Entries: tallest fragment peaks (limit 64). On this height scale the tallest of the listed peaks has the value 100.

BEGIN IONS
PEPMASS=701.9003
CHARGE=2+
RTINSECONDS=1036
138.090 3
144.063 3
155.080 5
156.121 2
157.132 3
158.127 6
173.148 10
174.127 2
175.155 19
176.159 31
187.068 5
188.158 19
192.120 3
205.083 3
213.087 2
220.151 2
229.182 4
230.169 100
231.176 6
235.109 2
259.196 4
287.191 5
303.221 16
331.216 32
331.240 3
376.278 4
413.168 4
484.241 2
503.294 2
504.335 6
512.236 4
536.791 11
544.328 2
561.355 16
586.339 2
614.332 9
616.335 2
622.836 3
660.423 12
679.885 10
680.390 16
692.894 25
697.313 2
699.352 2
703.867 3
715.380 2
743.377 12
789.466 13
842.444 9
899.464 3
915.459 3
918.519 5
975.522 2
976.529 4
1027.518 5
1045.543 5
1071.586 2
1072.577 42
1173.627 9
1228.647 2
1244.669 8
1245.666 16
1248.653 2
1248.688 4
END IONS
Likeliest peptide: (+229.16)-TPGEEVGQK(+229.16)
ID confidence: almost certain
Elemental formula: C55[13C]8H105N13[15N]2O20
Monoisotopic mass: 1401.7869 Da
Error: -0.6 ppm
Matched intensity: 58%
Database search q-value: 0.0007
Observed mass: 1401.786 Da
Peak annotations:
| m/z | ion |
|---|---|
| 376.278 | y1 |
| 504.335 | y2 |
| 561.355 | y3 |
| 660.423 | y4 |
| 789.466 | y5 |
| 918.519 | y6 |
| 975.522 | y7 |
| 1072.577 | y8 |
| 536.791 | y8++ |
| 331.216 | b1 |
| 614.332 | b4 |
| 743.377 | b5 |
| 842.444 | b6 |
| 899.464 | b7 |
| 1027.518 | b8 |
| 544.328 | y3-NH3 |
| 303.221 | a1 |
| 586.339 | a4 |
| 715.380 | a5 |
| 692.894 | p-H2O++ |
| 413.168 | internal PGEE |
| 512.236 | internal PGEEV |
| 230.169 | tag ion |

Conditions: Digestion enzyme: trypsin.